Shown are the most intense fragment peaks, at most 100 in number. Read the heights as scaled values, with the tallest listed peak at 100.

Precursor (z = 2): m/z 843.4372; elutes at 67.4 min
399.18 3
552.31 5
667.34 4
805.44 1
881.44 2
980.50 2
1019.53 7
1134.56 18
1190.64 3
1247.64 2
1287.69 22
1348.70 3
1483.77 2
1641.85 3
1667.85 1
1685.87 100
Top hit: C[Pyro-carbamidomethyl]VRPPLVVDDITYR
Conf.: 70%
Other contenders: something else [30%]
Precursor neutral mass: 1684.860 Da
Ion assignments: precursor (1685.87); y11 (1287.69); b10 (1134.56); b9 (1019.53); y4 (552.31); y5 (667.34); b3 (399.18); y10 (1190.64); b12 (1348.70); b11 (1247.64); y8 (980.50); y7 (881.44); b7 (805.44)

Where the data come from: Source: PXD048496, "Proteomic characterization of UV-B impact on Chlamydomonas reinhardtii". Biological source: Chlamydomonas reinhardtii. The sample: material: cells, membrane-enriched pellet; treatment: UV-B; time: 16 h; medium: High Salt Medium. The peptides result from digestion with trypsin. Instrument for these spectra: Q Exactive HF.